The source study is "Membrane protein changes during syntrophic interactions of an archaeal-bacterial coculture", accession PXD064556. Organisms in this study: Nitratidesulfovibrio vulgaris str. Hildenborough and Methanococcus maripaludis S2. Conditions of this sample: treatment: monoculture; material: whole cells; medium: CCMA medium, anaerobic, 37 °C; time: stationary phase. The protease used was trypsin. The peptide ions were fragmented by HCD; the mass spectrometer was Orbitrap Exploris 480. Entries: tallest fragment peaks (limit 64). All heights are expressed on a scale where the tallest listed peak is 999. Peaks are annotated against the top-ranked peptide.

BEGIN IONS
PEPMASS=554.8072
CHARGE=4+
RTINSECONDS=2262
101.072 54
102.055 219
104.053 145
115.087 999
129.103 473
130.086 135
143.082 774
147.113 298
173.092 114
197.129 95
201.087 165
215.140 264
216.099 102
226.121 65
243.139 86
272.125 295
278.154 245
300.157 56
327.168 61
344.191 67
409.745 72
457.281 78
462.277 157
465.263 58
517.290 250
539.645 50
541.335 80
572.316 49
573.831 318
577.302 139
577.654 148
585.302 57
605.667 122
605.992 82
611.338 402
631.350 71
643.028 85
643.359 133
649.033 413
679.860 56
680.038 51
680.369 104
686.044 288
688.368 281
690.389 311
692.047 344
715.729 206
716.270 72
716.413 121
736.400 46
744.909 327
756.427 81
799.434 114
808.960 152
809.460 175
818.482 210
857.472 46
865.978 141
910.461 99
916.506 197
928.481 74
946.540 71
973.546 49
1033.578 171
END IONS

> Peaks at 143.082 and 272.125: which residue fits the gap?
The separation is 129.043, consistent with glutamate (E) at residue mass 129.043.

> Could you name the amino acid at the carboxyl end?
The residue is lysine (K).

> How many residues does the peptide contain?
The peptide has 20 residues.

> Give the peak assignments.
{"147.113": "y1", "278.154": "y2", "462.277": "y4", "577.302": "y5", "690.389": "y6", "818.482": "y7", "409.745": "y7++", "946.540": "y8", "1033.578": "y9", "517.290": "y9++", "573.831": "y10++", "631.350": "y11++", "688.368": "y12++", "744.909": "y13++", "808.960": "y14++", "539.645": "y14+++", "865.978": "y15++", "577.654": "y15+++", "916.506": "y16++", "611.338": "y16+++", "649.033": "y17+++", "692.047": "y18+++", "715.729": "y19+++", "143.082": "b2", "272.125": "b3", "129.103": "y1-H2O", "130.086": "y1-NH3", "465.263": "y8-NH3++", "679.860": "y12-NH3++", "736.400": "y13-NH3++", "857.472": "y15-NH3++", "115.087": "a2", "173.092": "AE-CO internal", "197.129": "LT-H2O internal", "201.087": "AE internal", "215.140": "LT internal", "216.099": "TN internal", "300.157": "LDA internal", "344.191": "TNK internal", "457.281": "LTNK internal", "101.072": "imm Q", "102.055": "imm E", "104.053": "imm M", "809.460": "y14++ isotope"}

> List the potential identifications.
{"AAELTNKINDLSQKLDALMK": "99%"}

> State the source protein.
Flagella accessory protein D (flaD, Q6LWN9, Methanococcus maripaludis), residues 76 to 95.